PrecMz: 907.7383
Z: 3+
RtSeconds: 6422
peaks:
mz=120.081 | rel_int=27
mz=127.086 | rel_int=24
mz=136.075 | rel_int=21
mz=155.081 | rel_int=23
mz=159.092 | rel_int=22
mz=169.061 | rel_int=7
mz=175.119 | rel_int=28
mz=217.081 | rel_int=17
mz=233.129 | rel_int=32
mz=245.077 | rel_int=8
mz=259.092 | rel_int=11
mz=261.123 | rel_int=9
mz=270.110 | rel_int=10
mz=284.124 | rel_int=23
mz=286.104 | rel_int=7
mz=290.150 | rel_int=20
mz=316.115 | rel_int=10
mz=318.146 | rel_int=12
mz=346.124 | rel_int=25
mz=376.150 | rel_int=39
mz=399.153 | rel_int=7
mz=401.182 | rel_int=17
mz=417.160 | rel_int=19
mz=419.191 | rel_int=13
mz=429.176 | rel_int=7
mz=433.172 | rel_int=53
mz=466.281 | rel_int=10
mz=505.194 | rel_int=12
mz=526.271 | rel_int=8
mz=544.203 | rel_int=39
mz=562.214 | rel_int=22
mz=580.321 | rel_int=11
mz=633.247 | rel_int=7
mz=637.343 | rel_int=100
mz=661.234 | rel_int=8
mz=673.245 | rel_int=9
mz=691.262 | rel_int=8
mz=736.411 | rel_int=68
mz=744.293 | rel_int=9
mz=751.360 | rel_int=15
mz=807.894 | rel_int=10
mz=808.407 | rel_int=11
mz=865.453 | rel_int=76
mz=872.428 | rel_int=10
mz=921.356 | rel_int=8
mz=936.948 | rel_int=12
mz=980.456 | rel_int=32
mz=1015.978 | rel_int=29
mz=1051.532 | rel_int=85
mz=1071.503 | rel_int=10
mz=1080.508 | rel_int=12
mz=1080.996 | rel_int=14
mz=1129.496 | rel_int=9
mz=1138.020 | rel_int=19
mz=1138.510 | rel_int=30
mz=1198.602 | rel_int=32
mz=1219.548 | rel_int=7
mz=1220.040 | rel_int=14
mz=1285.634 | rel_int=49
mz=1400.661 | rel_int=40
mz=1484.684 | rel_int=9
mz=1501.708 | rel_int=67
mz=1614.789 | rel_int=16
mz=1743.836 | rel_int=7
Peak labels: 175.119 = y1 +R | 466.281 = y3 +YK | 580.321 = y4 +N | 637.343 = y5 +G | 736.411 = y6 +V | 865.453 = y7 +E | 1051.532 = y8 +W | 526.271 = y8++ | 1198.602 = y9 +F | 1285.634 = y10 +S | 1400.661 = y11 +D | 1501.708 = y12 +T | 751.360 = y12++ | 1614.789 = y13 +I | 807.894 = y13++ | 1743.836 = y14 +E | 872.428 = y14++ | 936.948 = y15++ +E | 980.456 = y16++ +S | 1015.978 = y17++ +A | 1080.508 = y18++ +E | 1138.020 = y19++ +D | 1219.548 = y20++ +Y | 284.124 = b3 +(ac)-SGP | 562.214 = b5 +YD | 691.262 = b6 +E | 1484.684 = y12-NH3 | 1071.503 = y18-H2O++ | 1129.496 = y19-NH3++ | 169.061 = b2-H2O | 429.176 = b4-H2O | 544.203 = b5-H2O | 673.245 = b6-H2O | 744.293 = b7-H2O | 127.086 = int. GP-CO | 155.081 = int. GP | 217.081 = int. SE | 233.129 = int. PY-CO | 245.077 = int. DE | 259.092 = int. EE | 261.123 = int. PY | 316.115 = int. DEA | 318.146 = int. GPY | 346.124 = int. SEE | 376.150 = int. PYD | 417.160 = int. EASE | 433.172 = int. GPYD | 505.194 = int. PYDE | 120.081 = immonium F | 136.075 = immonium Y | 159.092 = immonium W | 1220.040 = y20++ M+1
Best match: (ac)-SGPYDEASEEITDSFWEVGNYKR
Certainty: 99%
PTMs: acetylation on the N-terminus
Molecular formula: C120H169N29O44
Calculated monoisotopic mass: 2720.1878 Da
Mass error: +1.9 ppm
Protein match: Protein kinase C and casein kinase substrate in neurons protein 1 (Pacsin1, Q9Z0W5)
Residues: 2-24
Measured neutral mass: 2720.193 Da

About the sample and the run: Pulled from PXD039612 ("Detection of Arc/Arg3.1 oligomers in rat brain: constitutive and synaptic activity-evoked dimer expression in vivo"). Sample origin: Rattus norvegicus. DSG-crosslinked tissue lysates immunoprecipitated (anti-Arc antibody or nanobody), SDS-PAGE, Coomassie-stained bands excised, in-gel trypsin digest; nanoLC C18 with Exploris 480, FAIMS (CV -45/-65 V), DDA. The protease here was trypsin. Instrument: Orbitrap Exploris 480, HCD.